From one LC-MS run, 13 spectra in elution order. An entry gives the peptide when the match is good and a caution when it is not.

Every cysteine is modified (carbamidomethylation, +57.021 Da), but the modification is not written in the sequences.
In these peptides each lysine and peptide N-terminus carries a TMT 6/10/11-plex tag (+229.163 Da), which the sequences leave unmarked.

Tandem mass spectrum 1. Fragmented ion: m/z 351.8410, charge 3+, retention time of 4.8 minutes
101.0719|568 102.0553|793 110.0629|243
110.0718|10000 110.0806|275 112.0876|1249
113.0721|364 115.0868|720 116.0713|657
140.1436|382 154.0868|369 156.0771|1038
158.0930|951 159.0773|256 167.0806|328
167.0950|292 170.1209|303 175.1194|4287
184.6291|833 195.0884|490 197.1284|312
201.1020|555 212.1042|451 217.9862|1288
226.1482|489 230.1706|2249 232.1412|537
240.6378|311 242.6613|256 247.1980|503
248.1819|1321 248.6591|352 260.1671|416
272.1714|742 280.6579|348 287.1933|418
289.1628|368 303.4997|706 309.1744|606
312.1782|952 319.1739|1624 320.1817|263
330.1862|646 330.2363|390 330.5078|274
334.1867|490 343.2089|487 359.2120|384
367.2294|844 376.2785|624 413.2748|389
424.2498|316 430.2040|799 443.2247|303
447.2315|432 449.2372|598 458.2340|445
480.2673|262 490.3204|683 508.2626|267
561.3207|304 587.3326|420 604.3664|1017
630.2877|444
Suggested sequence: no reliable match

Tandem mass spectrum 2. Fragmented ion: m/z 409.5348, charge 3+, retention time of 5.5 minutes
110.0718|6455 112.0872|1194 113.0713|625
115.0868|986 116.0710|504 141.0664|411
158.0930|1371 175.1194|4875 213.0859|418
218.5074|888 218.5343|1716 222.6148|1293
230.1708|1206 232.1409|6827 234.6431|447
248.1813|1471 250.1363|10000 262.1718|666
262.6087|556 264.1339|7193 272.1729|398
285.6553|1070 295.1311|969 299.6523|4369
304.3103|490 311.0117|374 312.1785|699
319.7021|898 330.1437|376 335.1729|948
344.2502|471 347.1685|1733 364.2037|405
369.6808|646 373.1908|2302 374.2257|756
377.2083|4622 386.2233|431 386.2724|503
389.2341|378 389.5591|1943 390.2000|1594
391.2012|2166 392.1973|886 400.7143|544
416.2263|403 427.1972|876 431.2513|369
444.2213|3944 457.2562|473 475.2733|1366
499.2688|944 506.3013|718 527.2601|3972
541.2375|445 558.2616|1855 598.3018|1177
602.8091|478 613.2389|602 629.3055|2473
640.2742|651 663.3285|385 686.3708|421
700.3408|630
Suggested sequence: not identified

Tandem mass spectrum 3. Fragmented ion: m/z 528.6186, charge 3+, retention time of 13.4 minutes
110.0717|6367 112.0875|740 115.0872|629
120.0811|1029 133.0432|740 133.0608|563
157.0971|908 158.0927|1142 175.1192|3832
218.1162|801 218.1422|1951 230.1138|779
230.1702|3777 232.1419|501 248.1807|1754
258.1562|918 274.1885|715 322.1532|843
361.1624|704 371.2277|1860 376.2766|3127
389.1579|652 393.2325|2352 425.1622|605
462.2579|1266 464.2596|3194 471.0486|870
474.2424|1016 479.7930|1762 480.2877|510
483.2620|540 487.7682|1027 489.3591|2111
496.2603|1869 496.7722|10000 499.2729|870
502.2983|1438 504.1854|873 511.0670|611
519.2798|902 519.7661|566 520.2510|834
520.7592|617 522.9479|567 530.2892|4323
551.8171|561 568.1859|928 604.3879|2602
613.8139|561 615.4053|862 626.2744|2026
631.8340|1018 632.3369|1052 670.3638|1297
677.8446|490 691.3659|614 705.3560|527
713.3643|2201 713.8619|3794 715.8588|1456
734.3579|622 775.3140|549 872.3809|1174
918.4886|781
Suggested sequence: QQKDSGCFR
Conf.: 0.70
Fragment matches: y1 = 175.1192; whole tag = 230.1702; y5 = 626.2744; b4²⁺ = 479.7930; y1-NH3 = 158.0927; b7²⁺+i = 632.3369; imm F = 120.0811; b7²⁺ = 631.8340; imm C(cam) = 133.0432; imm R-NH3 = 112.0875; prec-NH3³⁺ = 522.9479; y8²⁺ = 613.8139; b6²⁺ = 551.8171

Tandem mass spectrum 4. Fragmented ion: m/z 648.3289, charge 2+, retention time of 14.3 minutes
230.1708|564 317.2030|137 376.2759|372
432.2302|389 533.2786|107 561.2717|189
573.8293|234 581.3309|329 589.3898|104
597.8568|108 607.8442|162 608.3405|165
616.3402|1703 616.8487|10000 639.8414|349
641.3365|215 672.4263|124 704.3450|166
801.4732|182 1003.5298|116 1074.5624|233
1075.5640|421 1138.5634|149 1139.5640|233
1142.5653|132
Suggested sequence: no peptide assigned

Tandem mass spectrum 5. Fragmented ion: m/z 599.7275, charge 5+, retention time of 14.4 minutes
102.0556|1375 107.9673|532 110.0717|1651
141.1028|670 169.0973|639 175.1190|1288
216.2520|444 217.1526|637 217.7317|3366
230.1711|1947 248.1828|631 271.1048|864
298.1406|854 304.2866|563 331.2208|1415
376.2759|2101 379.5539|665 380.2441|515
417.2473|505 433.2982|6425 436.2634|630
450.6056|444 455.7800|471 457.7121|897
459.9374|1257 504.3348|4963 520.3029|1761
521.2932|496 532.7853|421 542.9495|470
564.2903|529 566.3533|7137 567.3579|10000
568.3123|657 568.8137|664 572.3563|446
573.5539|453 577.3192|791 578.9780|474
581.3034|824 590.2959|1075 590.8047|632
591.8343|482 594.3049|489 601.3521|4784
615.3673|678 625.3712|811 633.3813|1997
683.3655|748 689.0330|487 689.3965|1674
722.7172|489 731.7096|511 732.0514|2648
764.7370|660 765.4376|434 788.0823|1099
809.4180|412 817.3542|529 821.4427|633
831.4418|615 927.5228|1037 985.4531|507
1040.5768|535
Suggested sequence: EGKHEPLQPSAHHSAEPAEAGK
Conf.: 0.98
Chemical formula: C122[13C]12H211N34[15N]3O40; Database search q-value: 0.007
Fragment matches: y2 = 433.2982; y3 = 504.3348; b16³⁺ = 732.0514; y1 = 376.2759; y4 = 633.3813; whole tag = 230.1711; b5²⁺ = 520.3029; b8²⁺ = 689.3965; imm H = 110.0717; a1 = 331.2208; imm E = 102.0556; b8³⁺ = 459.9374; b18³⁺ = 788.0823; int. AEP = 298.1406; b7²⁺ = 625.3712; y4-H2O = 615.3673; b6³⁺ = 379.5539; y2²⁺ = 217.1526; b7³⁺ = 417.2473; b10³⁺ = 521.2932; b15³⁺ = 689.0330; b4²⁺ = 455.7800; y14²⁺ = 809.4180

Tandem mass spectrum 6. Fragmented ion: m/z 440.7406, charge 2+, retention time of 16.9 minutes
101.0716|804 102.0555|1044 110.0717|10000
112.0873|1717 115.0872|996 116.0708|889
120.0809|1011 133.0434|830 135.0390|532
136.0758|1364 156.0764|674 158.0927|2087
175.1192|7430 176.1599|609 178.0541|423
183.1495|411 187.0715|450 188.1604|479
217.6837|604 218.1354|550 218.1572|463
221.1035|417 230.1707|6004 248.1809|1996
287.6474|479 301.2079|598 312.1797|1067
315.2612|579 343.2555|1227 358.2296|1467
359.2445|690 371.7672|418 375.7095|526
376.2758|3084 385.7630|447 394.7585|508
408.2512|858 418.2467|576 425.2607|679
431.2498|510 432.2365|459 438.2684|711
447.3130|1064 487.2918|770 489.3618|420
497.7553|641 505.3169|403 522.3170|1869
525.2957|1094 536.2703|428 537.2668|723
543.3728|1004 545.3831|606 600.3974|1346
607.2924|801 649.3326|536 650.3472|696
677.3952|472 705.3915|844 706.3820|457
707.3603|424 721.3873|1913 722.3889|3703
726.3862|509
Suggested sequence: unknown

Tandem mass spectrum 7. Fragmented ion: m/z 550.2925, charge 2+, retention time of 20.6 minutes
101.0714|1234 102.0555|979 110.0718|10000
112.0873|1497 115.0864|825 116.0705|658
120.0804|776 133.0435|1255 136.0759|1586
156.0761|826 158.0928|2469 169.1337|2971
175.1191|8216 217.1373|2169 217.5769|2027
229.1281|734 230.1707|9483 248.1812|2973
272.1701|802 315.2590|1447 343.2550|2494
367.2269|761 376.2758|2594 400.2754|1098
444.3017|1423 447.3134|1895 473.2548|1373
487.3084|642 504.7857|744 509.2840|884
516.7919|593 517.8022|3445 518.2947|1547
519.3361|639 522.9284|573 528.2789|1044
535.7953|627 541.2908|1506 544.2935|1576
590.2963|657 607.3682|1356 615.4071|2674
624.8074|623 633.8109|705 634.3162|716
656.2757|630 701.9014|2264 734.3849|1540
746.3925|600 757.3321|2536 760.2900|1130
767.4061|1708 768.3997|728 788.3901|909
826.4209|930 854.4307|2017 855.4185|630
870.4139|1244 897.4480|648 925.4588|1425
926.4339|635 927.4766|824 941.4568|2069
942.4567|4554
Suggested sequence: unassigned

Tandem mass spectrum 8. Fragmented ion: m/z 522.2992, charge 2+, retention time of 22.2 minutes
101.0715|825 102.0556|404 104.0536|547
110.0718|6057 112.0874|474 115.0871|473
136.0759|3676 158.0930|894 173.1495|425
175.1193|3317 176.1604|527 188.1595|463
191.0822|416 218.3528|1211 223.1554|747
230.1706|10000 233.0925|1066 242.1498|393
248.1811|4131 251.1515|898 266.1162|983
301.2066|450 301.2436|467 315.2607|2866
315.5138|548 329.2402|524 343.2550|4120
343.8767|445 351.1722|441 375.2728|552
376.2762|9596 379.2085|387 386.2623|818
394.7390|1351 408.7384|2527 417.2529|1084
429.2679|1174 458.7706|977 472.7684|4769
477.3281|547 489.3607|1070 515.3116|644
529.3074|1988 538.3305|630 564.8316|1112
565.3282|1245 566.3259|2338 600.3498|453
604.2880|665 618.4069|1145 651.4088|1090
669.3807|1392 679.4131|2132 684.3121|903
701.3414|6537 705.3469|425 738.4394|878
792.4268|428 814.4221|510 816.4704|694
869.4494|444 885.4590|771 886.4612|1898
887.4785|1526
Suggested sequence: LPPNSMR
Conf.: 0.75
Fragment matches: whole tag = 230.1706; y6 = 701.3414; b1 = 343.2550; y1 = 175.1193; a1 = 315.2607; b4 = 651.4088; y6-NH3 = 684.3121; y1-NH3 = 158.0930; b5 = 738.4394; y5 = 604.2880; imm M = 104.0536; imm R-NH3 = 112.0874; y6²⁺ = 351.1722

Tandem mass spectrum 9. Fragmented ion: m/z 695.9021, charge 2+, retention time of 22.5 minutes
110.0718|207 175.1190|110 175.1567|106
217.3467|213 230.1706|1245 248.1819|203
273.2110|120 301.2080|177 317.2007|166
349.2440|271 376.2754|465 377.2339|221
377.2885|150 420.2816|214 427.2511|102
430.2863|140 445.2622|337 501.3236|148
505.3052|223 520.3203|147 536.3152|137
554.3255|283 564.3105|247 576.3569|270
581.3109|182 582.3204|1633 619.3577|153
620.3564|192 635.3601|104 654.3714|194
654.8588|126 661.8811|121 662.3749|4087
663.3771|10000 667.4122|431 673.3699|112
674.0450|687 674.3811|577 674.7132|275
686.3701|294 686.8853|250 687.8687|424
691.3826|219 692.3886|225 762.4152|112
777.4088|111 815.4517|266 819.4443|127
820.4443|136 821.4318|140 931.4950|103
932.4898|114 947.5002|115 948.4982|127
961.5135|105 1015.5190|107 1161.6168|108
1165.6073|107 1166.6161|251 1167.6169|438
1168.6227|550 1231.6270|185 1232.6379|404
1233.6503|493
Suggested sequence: SLAQADAEK
Conf.: 0.90
Chemical formula: C54[13C]8H105N13[15N]2O20; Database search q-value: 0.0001
Fragment matches: whole tag = 230.1706; y1 = 376.2754; y3 = 576.3569; b6 = 815.4517; prec-H2O²⁺ = 686.8853; y4 = 691.3826; b1 = 317.2007; b3 = 501.3236; b2 = 430.2863; y4-H2O = 673.3699; y5 = 762.4152; b8 = 1015.5190; y7 = 961.5135

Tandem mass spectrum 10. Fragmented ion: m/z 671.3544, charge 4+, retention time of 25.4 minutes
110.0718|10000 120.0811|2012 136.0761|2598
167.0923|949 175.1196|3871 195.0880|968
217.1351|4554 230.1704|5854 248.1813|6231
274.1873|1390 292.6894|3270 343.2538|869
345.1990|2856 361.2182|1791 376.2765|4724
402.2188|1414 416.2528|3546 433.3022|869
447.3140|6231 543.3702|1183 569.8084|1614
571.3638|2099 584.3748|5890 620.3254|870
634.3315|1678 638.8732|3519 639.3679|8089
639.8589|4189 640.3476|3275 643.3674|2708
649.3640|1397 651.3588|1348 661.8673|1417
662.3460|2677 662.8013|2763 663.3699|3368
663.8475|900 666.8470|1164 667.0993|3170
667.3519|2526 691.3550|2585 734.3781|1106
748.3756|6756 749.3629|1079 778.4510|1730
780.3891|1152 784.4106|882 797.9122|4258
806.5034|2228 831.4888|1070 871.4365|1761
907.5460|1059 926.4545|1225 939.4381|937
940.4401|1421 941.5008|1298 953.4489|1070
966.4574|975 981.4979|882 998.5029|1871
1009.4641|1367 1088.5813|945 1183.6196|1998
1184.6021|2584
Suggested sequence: unidentified

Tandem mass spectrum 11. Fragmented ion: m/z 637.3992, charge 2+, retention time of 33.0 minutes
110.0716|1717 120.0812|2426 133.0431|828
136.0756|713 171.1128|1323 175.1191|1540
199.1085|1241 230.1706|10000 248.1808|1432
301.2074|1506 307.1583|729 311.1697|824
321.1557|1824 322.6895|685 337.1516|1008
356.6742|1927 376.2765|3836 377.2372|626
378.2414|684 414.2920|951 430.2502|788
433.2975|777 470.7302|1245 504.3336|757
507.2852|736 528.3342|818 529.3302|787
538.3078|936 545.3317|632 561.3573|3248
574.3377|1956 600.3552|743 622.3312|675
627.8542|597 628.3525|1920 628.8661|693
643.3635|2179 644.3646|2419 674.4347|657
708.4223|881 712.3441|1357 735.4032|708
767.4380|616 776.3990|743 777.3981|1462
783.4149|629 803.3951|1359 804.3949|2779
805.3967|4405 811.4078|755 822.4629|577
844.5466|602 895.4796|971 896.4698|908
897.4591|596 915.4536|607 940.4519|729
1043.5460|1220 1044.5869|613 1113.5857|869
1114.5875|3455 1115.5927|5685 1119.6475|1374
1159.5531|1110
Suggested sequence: AEGLLQGK
Conf.: 0.90
Chemical formula: C51[13C]8H102N12[15N]2O16; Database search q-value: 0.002
Fragment matches: whole tag = 230.1706; y1 = 376.2765; y3 = 561.3573; b1 = 301.2074; b2 = 430.2502; y2 = 433.2975; b4 = 600.3552; y4 = 674.4347; y6 = 844.5466

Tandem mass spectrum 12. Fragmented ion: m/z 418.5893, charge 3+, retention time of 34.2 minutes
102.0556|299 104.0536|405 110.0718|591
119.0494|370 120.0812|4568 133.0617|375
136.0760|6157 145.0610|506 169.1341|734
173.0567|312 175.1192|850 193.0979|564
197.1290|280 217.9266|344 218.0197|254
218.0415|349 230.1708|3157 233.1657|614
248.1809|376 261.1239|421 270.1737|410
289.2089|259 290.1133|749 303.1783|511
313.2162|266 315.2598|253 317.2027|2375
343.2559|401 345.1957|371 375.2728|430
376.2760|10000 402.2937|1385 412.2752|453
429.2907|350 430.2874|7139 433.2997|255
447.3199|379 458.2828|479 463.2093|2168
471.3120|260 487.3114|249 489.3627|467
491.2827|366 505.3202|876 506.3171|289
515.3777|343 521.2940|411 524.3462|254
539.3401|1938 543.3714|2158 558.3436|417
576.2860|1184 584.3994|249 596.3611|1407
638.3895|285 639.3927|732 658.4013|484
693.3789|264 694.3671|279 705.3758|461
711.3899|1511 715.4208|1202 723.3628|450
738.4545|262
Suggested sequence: LSLDYGK
Conf.: 0.90
Chemical formula: C52[13C]8H98N10[15N]2O16; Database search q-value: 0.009
Fragment matches: y1 = 376.2760; b2 = 430.2874; imm Y = 136.0760; whole tag = 230.1708; b3 = 543.3714; y4 = 711.3899; y3 = 596.3611; a2 = 402.2937; b4 = 658.4013; b2-H2O = 412.2752; b1 = 343.2559; a3 = 515.3777; y4-NH3 = 694.3671; y4-H2O = 693.3789; y2 = 433.2997; a1 = 315.2598

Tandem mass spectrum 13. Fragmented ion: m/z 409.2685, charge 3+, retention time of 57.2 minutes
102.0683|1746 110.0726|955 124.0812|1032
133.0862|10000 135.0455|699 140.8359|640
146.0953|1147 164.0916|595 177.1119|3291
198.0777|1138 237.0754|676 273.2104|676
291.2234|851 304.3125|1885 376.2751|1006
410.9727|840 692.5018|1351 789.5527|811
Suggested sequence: no confident match

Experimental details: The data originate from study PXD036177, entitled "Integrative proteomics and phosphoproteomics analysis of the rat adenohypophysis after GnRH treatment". Sample organism: Rattus norvegicus. Conditions of this sample: material: adenohypophysis; multiplexed conditions: negative control and GnRH (gonadorelin) treated. Protease used: trypsin. Mass spectrometer: Q Exactive HF. Fragmentation method: HCD.